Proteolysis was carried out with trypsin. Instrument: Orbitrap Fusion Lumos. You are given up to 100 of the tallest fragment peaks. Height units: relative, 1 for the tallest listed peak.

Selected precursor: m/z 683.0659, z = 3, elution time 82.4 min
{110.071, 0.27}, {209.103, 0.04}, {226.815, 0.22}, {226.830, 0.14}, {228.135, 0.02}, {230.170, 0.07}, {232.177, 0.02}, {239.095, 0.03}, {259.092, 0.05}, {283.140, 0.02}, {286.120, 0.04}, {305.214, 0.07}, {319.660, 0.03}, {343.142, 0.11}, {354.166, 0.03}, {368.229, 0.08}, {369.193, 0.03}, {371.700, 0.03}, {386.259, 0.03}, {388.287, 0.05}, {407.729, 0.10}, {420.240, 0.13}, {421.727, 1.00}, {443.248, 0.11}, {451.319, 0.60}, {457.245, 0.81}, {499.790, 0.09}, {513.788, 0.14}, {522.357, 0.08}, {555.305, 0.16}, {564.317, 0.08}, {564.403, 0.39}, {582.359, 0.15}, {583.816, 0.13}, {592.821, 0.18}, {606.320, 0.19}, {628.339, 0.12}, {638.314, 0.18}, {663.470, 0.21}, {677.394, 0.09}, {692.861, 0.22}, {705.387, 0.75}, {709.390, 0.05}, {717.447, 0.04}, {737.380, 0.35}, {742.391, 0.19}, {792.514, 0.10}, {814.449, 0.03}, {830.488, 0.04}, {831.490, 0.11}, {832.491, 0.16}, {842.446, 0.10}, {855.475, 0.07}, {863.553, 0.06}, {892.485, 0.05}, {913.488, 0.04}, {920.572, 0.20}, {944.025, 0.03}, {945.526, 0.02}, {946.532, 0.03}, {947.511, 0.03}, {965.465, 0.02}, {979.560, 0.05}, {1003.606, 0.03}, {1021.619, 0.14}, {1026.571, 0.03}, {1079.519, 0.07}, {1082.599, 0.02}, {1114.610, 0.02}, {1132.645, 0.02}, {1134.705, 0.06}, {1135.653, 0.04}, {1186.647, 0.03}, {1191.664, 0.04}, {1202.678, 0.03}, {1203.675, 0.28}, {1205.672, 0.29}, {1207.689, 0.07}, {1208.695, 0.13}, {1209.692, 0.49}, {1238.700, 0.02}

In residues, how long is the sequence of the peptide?
It contains 13 residues.

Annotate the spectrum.
* 110.07 = H immonium
* 209.10 = HA internal
* 305.21 = cleaved tag
* 420.24 = b1
* 421.73 = b4++
* 451.32 = y1
* 457.25 = b5++
* 513.79 = b6++
* 555.31 = b7-H2O++
* 564.40 = y2
* 583.82 = b8-H2O++
* 592.82 = b8++
* 606.32 = b2
* 628.34 = b9++
* 663.47 = y3
* 677.39 = parent-NH3+++
* 692.86 = b10++
* 705.39 = b3
* 742.39 = b11++
* 792.51 = y4
* 814.45 = a4
* 842.45 = b4
* 863.55 = y5
* 913.49 = b5
* 920.57 = y6
* 1003.61 = y7-H2O
* 1021.62 = y7
* 1026.57 = b6
* 1134.71 = y8

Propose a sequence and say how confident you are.
[+304.2071]-DWVHALTGAEVLK[+304.2071]
How sure: 99%
Not ruled out: n/a